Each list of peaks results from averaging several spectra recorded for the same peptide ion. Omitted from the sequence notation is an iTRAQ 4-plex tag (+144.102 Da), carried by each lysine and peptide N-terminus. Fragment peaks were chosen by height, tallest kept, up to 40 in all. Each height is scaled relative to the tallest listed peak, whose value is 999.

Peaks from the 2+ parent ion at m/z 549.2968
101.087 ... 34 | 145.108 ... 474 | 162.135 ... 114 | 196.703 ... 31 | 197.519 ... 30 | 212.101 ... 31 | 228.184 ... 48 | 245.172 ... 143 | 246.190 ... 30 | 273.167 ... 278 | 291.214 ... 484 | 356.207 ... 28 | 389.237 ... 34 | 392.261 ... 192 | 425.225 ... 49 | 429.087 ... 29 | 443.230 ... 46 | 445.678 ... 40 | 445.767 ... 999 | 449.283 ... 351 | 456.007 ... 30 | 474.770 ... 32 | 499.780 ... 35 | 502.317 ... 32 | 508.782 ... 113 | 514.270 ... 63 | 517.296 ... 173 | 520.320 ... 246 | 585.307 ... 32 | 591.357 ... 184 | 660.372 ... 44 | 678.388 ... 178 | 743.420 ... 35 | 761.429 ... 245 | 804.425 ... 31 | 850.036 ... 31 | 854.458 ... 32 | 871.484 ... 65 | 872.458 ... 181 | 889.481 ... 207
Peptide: QM(ox)SAAGTK
Assignment confidence: high, 99%
Other possibilities: none
Matched intensity: 58%
Bonds covered: 7 of 7
Protein: 5-methyltetrahydropteroyltriglutamate--homocysteine methyltransferase 1 (MS1, O50008)
Residues: 48-55
Species: Arabidopsis thaliana
Residues whose order the peaks leave open: none
Identified fragments:
101.087 ... 34 "?" | 145.108 ... 474 "cleaved tag" | 162.135 ... 114 "?" | 196.703 ... 31 "?" | 197.519 ... 30 "?" | 212.101 ... 31 "?" | 228.184 ... 48 "?" | 245.172 ... 143 "a1" | 246.190 ... 30 "?" | 273.167 ... 278 "b1" | 291.214 ... 484 "y1" | 356.207 ... 28 "b2-CH4SO" | 389.237 ... 34 "?" | 392.261 ... 192 "y2" | 425.225 ... 49 "?" | 429.087 ... 29 "?" | 443.230 ... 46 "b3-CH4SO" | 445.678 ... 40 "?" | 445.767 ... 999 "?" | 449.283 ... 351 "y3" | 456.007 ... 30 "?" | 474.770 ... 32 "?" | 499.780 ... 35 "?" | 502.317 ... 32 "?" | 508.782 ... 113 "?" | 514.270 ... 63 "b4-CH4SO" | 517.296 ... 173 "p-CH4SO^2+" | 520.320 ... 246 "y4" | 585.307 ... 32 "b5-CH4SO" | 591.357 ... 184 "y5" | 660.372 ... 44 "y6-H2O" | 678.388 ... 178 "y6" | 743.420 ... 35 "?" | 761.429 ... 245 "y7-CH4SO" | 804.425 ... 31 "?" | 850.036 ... 31 "?" | 854.458 ... 32 "?" | 871.484 ... 65 "?" | 872.458 ... 181 "?" | 889.481 ... 207 "?"

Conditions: Source species: Arabidopsis thaliana. The method of fragmentation was HCD.